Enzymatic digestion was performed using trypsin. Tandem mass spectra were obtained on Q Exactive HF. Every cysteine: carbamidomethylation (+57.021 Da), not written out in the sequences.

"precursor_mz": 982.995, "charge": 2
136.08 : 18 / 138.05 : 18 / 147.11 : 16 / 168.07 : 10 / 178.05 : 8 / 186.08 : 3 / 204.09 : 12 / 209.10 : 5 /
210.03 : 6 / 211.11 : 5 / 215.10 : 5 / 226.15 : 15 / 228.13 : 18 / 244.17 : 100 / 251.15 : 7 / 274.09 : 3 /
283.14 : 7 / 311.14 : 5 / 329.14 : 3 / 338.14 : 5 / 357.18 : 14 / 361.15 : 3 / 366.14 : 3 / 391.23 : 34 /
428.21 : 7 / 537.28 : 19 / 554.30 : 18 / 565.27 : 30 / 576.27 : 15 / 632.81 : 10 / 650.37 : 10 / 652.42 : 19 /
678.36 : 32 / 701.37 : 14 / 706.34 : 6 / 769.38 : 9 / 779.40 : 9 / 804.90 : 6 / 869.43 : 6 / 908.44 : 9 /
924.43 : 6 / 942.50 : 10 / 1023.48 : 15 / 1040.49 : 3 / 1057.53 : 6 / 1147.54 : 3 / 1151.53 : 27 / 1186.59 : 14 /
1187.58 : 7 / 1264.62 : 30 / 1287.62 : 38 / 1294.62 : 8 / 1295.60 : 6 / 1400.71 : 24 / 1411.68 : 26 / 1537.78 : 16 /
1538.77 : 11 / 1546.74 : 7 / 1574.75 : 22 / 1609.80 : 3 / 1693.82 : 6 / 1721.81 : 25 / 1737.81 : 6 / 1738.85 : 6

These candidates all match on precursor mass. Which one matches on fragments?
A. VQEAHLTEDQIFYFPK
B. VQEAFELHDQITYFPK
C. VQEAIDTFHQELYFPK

A. Looking at matched b and y ions, we get 30 for A, 15 for B and 15 for C.

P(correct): 99%
Peak assignments: 136.08 imm Y, 147.11 y(1)+, 209.10 int(AH), 211.11 b(2)-NH3+, 226.15 y(2)-H2O+, 228.13 b(2)+, 244.17 y(2)+, 251.15 int(HL), 283.14 int(FY-CO), 311.14 int(FY), 329.14 int(QEA), 338.14 int(EAH), 357.18 b(3)+, 391.23 y(3)+, 428.21 b(4)+, 537.28 y(4)-NH3+, 554.30 y(4)+, 565.27 b(5)+, 576.27 b(10)++, 632.81 b(11)++, 650.37 a(6)+, 678.36 b(6)+, 701.37 y(5)+, 706.34 b(12)++, 769.38 y(12)++, 779.40 b(7)+, 804.90 y(13)++, 869.43 y(14)++, 908.44 b(8)+, 942.50 y(7)+, 1023.48 b(9)+, 1040.49 y(8)-NH3+, 1057.53 y(8)+, 1151.53 b(10)+, 1186.59 y(9)+, 1264.62 b(11)+, 1287.62 y(10)+, 1400.71 y(11)+, 1411.68 b(12)+, 1537.78 y(12)+, 1574.75 b(13)+, 1693.82 a(14)+, 1721.81 b(14)+